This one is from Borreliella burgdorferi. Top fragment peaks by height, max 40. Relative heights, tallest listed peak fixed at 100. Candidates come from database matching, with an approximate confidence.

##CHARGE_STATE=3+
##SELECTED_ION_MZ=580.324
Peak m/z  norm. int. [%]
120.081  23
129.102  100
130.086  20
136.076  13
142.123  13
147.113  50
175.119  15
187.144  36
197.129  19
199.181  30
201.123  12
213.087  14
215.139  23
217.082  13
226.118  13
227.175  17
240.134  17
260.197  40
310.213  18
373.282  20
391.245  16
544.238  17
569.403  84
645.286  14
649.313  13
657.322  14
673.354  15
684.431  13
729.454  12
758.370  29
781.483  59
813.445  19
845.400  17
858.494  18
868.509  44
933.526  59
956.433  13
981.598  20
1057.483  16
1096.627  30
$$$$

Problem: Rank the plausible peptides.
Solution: (ac)-TWANKDISPDPVILK
P(correct): 0.90
Next best: none in contention

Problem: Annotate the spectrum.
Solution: y1-H2O at 129.10; y1-NH3 at 130.09; y1 at 147.11; y3^2+ at 187.14; int. PV at 197.13; int. IL-CO at 199.18; int. IS at 201.12; int. PD at 213.09; int. IL at 227.18; y2 at 260.20; int. PVI at 310.21; y3 at 373.28; y7^2+ at 391.25; y5 at 569.40; y6 at 684.43; y7 at 781.48; y8 at 868.51; y9 at 981.60; y10 at 1096.63

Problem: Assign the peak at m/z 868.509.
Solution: Ion: y8. m/z: 868.509. Corresponds to the last 8 residues (SPDPVILK), charge 1+.